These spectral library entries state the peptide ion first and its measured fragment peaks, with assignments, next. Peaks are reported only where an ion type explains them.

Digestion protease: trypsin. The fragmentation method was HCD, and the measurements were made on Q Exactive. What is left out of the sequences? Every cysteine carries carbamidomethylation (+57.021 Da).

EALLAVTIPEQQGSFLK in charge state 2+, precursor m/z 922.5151
m=120.081;h=81 = imm F
m=173.091;h=59 = a(2)
m=185.128;h=72 = int AL
m=201.086;h=261 = b(2)
m=227.101;h=66 = int PE
m=296.159;h=80 = b(3)-H2O
m=298.211;h=90 = int ALL
m=314.170;h=328 = b(3)
m=355.160;h=69 = int PEQ
m=409.241;h=102 = b(4)-H2O
m=427.252;h=102 = b(4)
m=480.281;h=94 = b(5)-H2O
m=498.291;h=142 = b(5)
m=551.317;h=80 = y(5)
m=680.392;h=88 = b(7)-H2O
m=1033.529;h=999 = y(9)
m=1146.617;h=141 = y(10)
m=1247.661;h=254 = y(11)
m=1346.725;h=126 = y(12)
P(correct): 0.99